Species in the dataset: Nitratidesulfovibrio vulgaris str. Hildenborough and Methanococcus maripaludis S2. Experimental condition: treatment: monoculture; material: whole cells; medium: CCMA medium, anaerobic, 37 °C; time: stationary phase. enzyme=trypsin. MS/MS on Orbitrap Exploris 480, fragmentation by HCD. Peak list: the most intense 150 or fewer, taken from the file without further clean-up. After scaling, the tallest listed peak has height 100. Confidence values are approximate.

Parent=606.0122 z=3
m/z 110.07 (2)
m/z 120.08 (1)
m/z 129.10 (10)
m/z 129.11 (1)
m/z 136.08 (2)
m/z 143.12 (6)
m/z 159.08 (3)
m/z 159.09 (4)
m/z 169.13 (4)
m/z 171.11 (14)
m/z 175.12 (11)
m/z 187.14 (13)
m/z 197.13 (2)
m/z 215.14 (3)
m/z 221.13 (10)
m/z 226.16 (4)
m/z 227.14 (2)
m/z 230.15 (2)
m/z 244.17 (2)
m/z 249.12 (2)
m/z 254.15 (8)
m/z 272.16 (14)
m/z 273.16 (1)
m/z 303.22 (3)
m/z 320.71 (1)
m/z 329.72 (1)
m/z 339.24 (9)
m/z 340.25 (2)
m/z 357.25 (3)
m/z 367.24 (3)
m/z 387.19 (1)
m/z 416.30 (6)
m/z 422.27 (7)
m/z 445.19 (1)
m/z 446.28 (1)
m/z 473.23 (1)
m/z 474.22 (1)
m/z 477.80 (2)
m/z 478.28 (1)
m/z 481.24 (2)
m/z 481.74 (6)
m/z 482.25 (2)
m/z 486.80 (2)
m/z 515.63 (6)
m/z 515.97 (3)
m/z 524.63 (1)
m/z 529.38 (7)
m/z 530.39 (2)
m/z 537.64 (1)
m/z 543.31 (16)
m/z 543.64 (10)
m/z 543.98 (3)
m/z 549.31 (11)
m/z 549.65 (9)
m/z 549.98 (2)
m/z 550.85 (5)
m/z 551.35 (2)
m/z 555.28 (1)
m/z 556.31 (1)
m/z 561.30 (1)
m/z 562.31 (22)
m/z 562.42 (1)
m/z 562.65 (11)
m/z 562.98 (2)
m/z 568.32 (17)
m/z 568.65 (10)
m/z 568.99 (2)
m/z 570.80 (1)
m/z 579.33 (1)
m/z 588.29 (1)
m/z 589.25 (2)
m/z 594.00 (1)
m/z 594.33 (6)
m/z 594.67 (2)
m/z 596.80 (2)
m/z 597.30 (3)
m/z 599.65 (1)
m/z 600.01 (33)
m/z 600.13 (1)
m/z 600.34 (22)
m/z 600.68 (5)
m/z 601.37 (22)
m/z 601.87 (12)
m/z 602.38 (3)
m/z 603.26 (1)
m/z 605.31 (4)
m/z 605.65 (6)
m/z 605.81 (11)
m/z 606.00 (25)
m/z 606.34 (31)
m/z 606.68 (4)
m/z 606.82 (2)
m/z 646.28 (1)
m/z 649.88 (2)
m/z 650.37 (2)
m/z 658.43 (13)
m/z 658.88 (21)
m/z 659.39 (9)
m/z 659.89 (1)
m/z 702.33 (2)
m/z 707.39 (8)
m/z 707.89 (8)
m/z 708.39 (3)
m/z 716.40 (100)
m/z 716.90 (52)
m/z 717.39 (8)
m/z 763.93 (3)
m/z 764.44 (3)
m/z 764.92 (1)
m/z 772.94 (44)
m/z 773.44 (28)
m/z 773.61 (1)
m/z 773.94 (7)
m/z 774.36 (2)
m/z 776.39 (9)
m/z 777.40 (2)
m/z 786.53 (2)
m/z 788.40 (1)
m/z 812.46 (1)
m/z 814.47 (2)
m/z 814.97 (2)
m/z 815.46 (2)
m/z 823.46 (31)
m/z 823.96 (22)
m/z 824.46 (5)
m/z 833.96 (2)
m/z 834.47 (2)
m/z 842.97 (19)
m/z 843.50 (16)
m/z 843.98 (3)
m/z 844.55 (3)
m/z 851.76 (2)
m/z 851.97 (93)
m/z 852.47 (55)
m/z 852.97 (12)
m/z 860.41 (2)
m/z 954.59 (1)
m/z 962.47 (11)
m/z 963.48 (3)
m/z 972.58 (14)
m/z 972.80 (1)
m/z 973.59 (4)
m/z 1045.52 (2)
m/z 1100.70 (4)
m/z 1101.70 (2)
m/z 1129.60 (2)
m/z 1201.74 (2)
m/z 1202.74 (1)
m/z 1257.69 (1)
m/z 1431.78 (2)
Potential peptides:
#1 LGTIDDTKEGKEILKR (99%)
Modified residues: none; Elemental formula: C78H138N22O27; Theoretical neutral mass: 1815.0102 Da; Precursor mass error: +2.5 ppm; Intensity explained: 73%; Protein: Conserved hypothetical archaeal protein (MMP0059, Q6M158); Residues whose order the peaks leave open: none
Interpreted peaks:
- y1 +R, 175.12
- y2 +K, 303.22
- y3 +L, 416.30
- y4 +I, 529.38
- y5 +E, 658.43
- y5^2, 329.72
- y6 +K, 786.53
- y7^2 +G, 422.27
- y8 +E, 972.58
- y8^2, 486.80
- y9^2 +K, 550.85
- y10 +T, 1201.74
- y10^2, 601.37
- y11^2 +D, 658.88
- y12 +D, 1431.78
- y12^2, 716.40
- y13^2 +I, 772.94
- y13^3, 515.63
- y14^2 +T, 823.46
- y14^3, 549.31
- y15^2 +G, 851.97
- y15^3, 568.32
- b2 +LG, 171.11
- b3 +T, 272.16
- y5-18^2, 320.71
- y8-18^2, 477.80
- y8-17^2, 478.28
- y11-18^2, 649.88
- y11-17^2, 650.37
- y12-18^2, 707.39
- y13-18^2, 763.93
- y14-18^2, 814.47
- y15-18^2, 842.97
- b3-18, 254.15
- b4-18, 367.24
- b11-18^2, 570.80
- b15-18^2, 812.46
- a2, 143.12
- a3, 244.17
- parent-18^3, 600.01
- int(GT), 159.08
- int(TI-28), 187.14
- int(TI-18), 197.13
- int(TI), 215.14
- int(TK), 230.15
- int(GTID), 387.19
- int(TIDD), 445.19
- int(DTKE), 474.22
- R immonium, 129.11
- b3+i, 273.16
- y13^3+i, 515.97
- y4+i, 530.39
- y14^3+i, 549.65
- y14^3+2i, 549.98
- y9^2+i, 551.35
- y15^3+i, 568.65
- parent-18^3+i, 600.34
- parent-18^3+2i, 600.68
- y10^2+i, 601.87
- y11^2+i, 659.39
- y11^2+2i, 659.89
- y12-18^2+i, 707.89
- y12-18^2+2i, 708.39
- y12^2+i, 716.90
- y12^2+2i, 717.39
- y13-18^2+i, 764.44
- y13^2+i, 773.44
- y13^2+2i, 773.94
- y14-18^2+i, 814.97
- y14^2+i, 823.96
- y14^2+2i, 824.46
- y15^2+i, 852.47
- y15^2+2i, 852.97
- y8+i, 973.59
- y10+i, 1202.74